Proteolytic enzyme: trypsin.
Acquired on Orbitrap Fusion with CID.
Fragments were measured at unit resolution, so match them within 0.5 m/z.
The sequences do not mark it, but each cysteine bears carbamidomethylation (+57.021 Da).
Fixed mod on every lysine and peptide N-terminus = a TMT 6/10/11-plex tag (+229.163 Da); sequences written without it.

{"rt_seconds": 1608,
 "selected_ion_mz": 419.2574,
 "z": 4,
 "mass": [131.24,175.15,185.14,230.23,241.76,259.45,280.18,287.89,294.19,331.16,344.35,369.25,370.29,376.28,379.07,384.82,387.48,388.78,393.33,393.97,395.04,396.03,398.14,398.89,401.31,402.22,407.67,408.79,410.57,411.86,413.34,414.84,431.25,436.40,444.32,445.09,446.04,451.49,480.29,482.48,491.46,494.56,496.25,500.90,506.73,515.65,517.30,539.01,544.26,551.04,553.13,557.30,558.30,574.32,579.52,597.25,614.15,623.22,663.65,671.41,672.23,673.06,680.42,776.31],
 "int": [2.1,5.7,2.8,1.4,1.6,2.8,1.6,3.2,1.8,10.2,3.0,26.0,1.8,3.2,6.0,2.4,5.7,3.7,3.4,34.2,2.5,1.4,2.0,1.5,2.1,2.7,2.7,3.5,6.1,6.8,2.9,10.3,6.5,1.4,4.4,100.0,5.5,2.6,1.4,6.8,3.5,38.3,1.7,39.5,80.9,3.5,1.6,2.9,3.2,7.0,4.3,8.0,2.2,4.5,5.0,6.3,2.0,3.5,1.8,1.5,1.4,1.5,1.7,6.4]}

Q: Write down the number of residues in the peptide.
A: Its length is 11 residues.

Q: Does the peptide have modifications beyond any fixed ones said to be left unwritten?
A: No, none.

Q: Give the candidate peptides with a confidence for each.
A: KGEDVLGSVRR
Probability: 0.99

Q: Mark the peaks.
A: y1 175.15, y5²⁺ 287.89, y2 331.16, y7²⁺ 393.97, precursor-H2O⁴⁺ 414.84, b4²⁺ 445.09, y8²⁺ 451.49, b5²⁺ 494.56, b10³⁺ 500.90, y9-H2O²⁺ 506.73, y10²⁺ 544.26, b6²⁺ 551.04, y5-NH3 557.30, y5-NH3 iso1 558.30, y5 574.32, b7²⁺ 579.52

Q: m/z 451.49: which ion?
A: m/z 451.49 is due to y8²⁺, that is, the last 8 residues (DVLGSVRR), charge 2+.

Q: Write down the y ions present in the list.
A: y1, y2, y5, y7, y8 and y10.